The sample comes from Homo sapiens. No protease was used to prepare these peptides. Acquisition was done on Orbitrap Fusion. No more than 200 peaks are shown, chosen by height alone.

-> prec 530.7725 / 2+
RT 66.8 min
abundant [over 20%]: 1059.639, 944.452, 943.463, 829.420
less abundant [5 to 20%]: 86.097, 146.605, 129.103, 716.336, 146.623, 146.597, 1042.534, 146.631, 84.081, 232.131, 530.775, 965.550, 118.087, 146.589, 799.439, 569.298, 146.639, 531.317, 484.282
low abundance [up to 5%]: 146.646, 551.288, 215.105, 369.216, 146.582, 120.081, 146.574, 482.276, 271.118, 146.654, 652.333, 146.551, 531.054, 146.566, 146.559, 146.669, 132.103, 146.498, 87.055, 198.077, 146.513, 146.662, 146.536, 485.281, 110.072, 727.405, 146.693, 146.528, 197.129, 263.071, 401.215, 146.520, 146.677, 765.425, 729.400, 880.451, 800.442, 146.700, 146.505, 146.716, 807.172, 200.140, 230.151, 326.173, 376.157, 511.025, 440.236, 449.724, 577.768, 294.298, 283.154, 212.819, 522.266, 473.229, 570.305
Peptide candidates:
1. (pyro)-QLTKDM(ox)INV (0.98)
Chemical formula: C45H77N11O16S
Intensity explained: 28%
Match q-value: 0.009
Protein: Glycine--tRNA ligase (GARS1, P41250)
Species: Homo sapiens
Stretches of unproven order: Q1-T3, K4-D5
Peak annotations:
mz,ion
943.463,b(8)+
829.420,b(7)+
86.097,immonium L/I
716.336,b(6)+
84.081,immonium K-NH3
232.131,y(2)+
530.775,precursor++
118.087,y(1)+
569.298,b(5)+
551.288,b(5)-H2O+
215.105,y(2)-NH3+
652.333,b(6)-CH4SO+
87.055,immonium N
197.129,a(2)+
765.425,b(7)-CH4SO+
326.173,b(3)+
376.157,int. DM(ox)I
522.266,precursor-NH3++
570.305,b(5)+ M+1